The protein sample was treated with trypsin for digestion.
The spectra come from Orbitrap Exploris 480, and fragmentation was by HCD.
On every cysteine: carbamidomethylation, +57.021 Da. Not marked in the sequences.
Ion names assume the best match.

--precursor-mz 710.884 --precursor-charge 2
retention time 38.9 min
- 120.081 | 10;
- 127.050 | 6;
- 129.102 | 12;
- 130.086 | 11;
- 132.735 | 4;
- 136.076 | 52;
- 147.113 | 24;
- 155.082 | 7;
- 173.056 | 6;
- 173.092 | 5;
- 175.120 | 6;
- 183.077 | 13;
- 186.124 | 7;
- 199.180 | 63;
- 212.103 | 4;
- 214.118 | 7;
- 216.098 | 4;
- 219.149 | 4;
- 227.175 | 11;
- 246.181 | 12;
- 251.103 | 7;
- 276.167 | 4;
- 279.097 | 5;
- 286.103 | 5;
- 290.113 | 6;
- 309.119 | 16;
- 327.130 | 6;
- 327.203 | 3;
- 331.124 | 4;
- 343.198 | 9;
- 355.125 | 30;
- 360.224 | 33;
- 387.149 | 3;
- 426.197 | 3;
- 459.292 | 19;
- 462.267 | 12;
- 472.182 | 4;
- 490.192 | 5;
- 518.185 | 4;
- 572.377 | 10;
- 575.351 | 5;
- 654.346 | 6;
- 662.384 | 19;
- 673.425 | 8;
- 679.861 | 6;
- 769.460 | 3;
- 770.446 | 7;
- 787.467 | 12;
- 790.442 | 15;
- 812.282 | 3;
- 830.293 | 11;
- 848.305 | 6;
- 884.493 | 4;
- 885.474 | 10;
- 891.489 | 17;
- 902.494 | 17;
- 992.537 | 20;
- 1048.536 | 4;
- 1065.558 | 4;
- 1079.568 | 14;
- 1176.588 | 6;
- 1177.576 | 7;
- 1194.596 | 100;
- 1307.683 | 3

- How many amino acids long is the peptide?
  13 residues long.

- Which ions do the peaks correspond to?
  175.120 y1 | 199.180 a2 | 216.098 QS internal | 227.175 b2 | 276.167 y2 | 462.267 y4 | 575.351 y5 | 654.346 y12 2+ | 662.384 y6 | 790.442 y7 | 891.489 y8 | 992.537 y9 | 1079.568 y10 | 1176.588 y11-H2O | 1177.576 y11-NH3 | 1194.596 y11 | 1307.683 y12

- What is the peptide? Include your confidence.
  LIN[Deamidated]STTQSISVTR (confident)

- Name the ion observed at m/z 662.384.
  It is y6 at m/z 662.384: the last 6 residues (SISVTR), charge 1+.

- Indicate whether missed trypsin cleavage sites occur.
  Missed sites: 0.